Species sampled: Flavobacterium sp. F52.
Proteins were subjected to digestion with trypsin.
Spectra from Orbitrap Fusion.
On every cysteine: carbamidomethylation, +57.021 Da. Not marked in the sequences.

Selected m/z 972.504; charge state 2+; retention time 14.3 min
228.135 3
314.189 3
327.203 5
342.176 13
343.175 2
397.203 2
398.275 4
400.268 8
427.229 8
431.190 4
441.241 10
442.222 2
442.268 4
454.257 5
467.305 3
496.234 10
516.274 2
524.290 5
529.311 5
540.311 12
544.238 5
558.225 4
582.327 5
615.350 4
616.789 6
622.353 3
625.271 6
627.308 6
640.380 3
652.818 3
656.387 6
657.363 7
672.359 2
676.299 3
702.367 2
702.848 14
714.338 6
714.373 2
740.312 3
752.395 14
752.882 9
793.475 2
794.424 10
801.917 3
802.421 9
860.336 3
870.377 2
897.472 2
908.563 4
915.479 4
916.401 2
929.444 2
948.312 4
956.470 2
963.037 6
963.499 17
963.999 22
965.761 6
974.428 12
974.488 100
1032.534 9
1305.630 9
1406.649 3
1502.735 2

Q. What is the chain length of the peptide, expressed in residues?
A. 18 residues long.

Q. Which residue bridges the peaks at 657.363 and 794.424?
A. The match is histidine (H): gap 137.061, residue mass 137.059.

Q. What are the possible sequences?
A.
1. NLNVVVGSEHTHGAQ(deam)KPR: 0.98

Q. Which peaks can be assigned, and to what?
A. 963.999 p-NH3²⁺, 963.499 p-H2O²⁺, 752.395 y14²⁺, 702.848 y13²⁺, 342.176 b3, 540.311 b5, 794.424 y7, 441.241 b4, 1305.630 y12, 1032.534 y9, 400.268 y3, 657.363 y6, 327.203 int. LNV, 529.311 y4, 915.479 y17²⁺, 228.135 b2, 801.917 y15²⁺, 622.353 b6-NH3, 516.274 b10-H2O²⁺

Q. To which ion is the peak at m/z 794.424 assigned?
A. The peak at m/z 794.424 is assigned to y7, which represents the last 7 residues (HGAQKPR), charge 1+.

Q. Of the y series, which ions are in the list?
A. y3, y4, y6, y7, y9, y12, y13, y14, y15 and y17.

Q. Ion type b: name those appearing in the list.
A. b2, b3, b4 and b5.

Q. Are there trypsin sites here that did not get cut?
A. No missed sites.